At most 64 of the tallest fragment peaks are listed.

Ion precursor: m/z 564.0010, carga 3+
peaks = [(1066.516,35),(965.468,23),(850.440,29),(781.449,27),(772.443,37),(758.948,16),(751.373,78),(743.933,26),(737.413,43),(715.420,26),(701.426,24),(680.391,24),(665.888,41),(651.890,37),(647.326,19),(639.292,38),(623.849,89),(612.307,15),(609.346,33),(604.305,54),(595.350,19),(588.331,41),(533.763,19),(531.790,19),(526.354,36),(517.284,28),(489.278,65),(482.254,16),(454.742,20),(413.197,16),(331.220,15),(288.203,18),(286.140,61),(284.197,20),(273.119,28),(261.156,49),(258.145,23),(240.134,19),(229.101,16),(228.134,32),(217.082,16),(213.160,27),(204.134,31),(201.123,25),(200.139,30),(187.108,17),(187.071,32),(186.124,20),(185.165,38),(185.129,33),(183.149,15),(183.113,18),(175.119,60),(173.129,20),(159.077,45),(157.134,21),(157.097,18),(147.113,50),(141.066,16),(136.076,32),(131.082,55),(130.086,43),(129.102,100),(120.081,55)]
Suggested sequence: C[Pyro-carbamidomethyl]LRPELRPIVIVGGK
Match probability: 0.70
Precursor neutral mass: 1688.981 Da
Annotated peaks: {"147.113": "y1", "204.134": "y2", "261.156": "y3", "131.082": "y3++", "526.354": "y10++", "413.197": "b3", "639.292": "b5", "454.742": "b7++", "609.346": "b10++", "665.888": "b11++", "715.420": "b12++", "743.933": "b13++", "772.443": "b14++", "129.102": "y1-H2O", "130.086": "y1-NH3", "186.124": "y2-H2O", "187.108": "y2-NH3", "229.101": "a2"}

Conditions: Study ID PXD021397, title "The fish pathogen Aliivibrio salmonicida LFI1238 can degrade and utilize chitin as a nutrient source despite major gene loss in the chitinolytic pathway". The specimen is from Aliivibrio salmonicida LFI1238. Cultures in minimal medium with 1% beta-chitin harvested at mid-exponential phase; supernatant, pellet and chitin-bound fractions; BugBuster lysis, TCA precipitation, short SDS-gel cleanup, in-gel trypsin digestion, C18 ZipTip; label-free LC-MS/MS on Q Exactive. The sample was digested using trypsin. Fragmentation: HCD; instrument: Q Exactive.